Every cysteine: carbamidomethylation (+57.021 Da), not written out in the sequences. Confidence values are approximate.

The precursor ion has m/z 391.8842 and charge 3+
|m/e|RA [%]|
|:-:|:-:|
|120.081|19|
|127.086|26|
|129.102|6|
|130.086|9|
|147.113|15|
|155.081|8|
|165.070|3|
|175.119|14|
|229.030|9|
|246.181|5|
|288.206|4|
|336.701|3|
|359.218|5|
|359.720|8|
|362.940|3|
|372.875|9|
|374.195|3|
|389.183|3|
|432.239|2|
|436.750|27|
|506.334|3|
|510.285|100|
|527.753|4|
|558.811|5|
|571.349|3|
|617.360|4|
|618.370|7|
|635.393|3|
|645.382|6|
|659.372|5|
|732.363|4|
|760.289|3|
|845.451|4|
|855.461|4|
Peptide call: GPFGREELLR, 0.99
Modifications: none
Calculated monoisotopic mass: 1172.6302 Da
Matched intensity: 66%
Backbone bonds with an ion: 6 of 9
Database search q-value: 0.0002
Protein match: Rho guanine nucleotide exchange factor 2 (ARHGEF2, Q92974)
Location: 461-470
Species: Homo sapiens
Observed mass: 1172.631 Da
Order taken from the database: G4-R5, E6-L8
Peak labels:
immonium F 120.08
a2 127.09
b2 155.08
y1 175.12
y2 288.21
y9 3+ 372.88
y7 2+ 436.75
y8 2+ 510.29
y9 2+ 558.81
y5 659.37
y7-NH3 855.46

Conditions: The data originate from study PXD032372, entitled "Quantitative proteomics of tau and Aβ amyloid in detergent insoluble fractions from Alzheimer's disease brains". Species sampled: Homo sapiens. Sarkosyl-insoluble pellets from frontal cortex of Alzheimer's disease brains were analysed by quantitative proteomics to measure amyloid-beta and tau peptides and their modifications. All runs are from AD brains; there is no control group. Sample details: material: frontal cortex; clinical group: Alzheimer's disease. Proteins were cut into peptides with trypsin. Instrument: Orbitrap Eclipse; fragmentation: HCD.